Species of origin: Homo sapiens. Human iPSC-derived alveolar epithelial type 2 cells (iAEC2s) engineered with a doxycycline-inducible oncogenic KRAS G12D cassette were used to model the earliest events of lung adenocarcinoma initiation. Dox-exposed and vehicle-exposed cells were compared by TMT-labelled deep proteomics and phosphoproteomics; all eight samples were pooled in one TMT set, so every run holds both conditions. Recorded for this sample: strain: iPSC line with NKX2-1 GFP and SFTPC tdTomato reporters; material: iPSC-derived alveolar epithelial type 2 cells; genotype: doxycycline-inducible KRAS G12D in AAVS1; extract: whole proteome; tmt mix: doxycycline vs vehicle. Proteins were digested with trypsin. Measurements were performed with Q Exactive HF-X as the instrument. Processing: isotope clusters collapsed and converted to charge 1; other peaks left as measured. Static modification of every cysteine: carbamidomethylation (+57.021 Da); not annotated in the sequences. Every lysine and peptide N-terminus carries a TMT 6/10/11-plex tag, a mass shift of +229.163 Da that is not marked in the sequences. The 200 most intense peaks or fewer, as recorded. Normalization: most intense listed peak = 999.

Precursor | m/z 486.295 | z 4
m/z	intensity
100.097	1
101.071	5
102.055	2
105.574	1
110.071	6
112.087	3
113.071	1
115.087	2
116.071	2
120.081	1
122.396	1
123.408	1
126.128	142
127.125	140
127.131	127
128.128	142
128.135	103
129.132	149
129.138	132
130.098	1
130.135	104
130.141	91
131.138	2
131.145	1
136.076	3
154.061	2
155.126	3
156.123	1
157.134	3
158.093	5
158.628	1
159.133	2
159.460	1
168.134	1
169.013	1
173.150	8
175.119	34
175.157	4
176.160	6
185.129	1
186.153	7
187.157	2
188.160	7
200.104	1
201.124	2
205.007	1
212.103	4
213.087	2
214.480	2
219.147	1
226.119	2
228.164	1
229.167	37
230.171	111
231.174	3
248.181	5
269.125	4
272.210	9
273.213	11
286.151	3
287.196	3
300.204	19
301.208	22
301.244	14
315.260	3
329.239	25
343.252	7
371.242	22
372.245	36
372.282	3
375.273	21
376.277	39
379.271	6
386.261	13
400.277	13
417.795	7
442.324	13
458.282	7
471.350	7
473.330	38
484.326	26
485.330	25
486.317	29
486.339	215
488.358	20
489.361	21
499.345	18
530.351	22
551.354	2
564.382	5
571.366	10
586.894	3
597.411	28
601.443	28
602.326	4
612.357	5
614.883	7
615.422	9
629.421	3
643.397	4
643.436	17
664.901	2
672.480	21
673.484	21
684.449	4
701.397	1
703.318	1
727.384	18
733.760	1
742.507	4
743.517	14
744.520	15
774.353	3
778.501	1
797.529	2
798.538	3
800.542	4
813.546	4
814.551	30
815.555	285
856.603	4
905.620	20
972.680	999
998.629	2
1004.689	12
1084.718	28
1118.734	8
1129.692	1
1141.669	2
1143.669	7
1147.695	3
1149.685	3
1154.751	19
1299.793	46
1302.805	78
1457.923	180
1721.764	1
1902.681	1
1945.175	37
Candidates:
  LGPDDPNVAKTK, probability 90%
Share of listed intensity explained: 33%; Backbone bonds with an ion: 9 of 11; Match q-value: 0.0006; Neutral mass: 1941.151 Da
Fragment ions: 126.128 is tag reporter, 127.125 is tag reporter, 127.131 is tag reporter, 128.128 is tag reporter, 128.135 is tag reporter, 129.132 is tag reporter, 129.138 is tag reporter, 130.135 is tag reporter, 130.141 is tag reporter, 131.138 is tag reporter, 131.145 is tag reporter, 230.171 is intact tag, 231.174 is intact tag isotope, 315.260 is a1+, 343.252 is b1+, 372.282 is a2+, 376.277 is y1+, 400.277 is b2+, 417.795 is y3++, 551.354 is y6-NH3++, 612.357 is b4+, 727.384 is b5+, 905.620 is y4+, 1004.689 is y5+, 1118.734 is y6+